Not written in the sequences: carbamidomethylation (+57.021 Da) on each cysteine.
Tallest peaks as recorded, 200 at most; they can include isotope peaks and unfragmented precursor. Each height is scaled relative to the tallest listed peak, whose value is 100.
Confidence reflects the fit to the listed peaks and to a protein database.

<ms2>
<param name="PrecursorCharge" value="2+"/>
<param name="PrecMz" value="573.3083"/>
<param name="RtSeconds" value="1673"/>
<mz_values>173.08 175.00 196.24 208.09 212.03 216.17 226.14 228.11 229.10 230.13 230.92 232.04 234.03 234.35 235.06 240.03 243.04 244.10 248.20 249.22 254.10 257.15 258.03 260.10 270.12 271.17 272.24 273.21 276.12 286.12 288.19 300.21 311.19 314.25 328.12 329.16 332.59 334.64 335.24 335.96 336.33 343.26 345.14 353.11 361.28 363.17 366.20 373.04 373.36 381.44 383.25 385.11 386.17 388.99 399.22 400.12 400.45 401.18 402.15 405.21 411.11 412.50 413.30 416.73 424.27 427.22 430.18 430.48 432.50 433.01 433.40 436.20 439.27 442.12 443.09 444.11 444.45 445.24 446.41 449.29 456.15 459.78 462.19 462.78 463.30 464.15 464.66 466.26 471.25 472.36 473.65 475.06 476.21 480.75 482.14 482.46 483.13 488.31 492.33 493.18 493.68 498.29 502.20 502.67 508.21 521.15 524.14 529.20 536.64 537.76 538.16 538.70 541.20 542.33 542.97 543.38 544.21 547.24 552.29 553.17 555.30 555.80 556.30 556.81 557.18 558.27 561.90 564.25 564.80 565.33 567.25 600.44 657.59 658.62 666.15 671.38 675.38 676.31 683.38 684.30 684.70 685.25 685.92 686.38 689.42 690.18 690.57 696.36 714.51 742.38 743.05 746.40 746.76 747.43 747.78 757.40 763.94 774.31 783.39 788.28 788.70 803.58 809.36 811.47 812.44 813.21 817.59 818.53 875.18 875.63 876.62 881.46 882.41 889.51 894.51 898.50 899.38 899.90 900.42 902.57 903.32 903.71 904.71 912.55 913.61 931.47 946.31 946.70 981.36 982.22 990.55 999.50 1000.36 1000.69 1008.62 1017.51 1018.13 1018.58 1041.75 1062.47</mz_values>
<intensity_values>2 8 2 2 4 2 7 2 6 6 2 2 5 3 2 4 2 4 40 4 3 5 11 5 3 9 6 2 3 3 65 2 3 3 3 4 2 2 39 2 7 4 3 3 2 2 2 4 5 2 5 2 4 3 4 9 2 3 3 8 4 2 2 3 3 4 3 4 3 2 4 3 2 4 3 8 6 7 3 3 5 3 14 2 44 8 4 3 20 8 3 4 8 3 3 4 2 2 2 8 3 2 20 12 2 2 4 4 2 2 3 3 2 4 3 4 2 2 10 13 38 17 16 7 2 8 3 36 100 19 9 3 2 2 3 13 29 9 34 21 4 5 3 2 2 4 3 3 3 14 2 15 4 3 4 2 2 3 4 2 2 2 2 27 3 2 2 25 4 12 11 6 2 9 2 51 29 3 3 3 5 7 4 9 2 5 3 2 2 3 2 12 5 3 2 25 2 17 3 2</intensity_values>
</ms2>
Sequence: AAQEAVLQTSK - 99%
Monoisotopic mass: 1144.6088 Da | Error: -5.9 ppm | Intensity explained: 28% | Cleavages seen: 7 of 10 | Species: Prymnesium parvum | Stretches of unproven order: A1-Q3, V6-L7
Fragment assignments: b3-NH3 at 254.10, b3 at 271.17, y3 at 335.24, b4-NH3 at 383.25, b4 at 400.12, y4 at 463.30, y4 13C at 464.15, b5 at 471.25, b5 13C at 472.36, b6-H2O at 552.29, precursor-H2O^2 at 564.80, y6 at 675.38, y6 13C at 676.31, b7 at 683.38, y7 at 746.40, b8 at 811.47, b8 13C at 812.44, y8 at 875.63, b9 at 912.55, b9 13C at 913.61, b10 at 999.50, b10 13C at 1000.36

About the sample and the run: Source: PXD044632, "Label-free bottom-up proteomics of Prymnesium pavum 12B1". The biological material was derived from Prymnesium parvum. The enzyme used for digestion was trypsin. Fragmentation was carried out by CID, with Orbitrap Fusion as the instrument. Expect fragment mass errors of up to 0.5 m/z.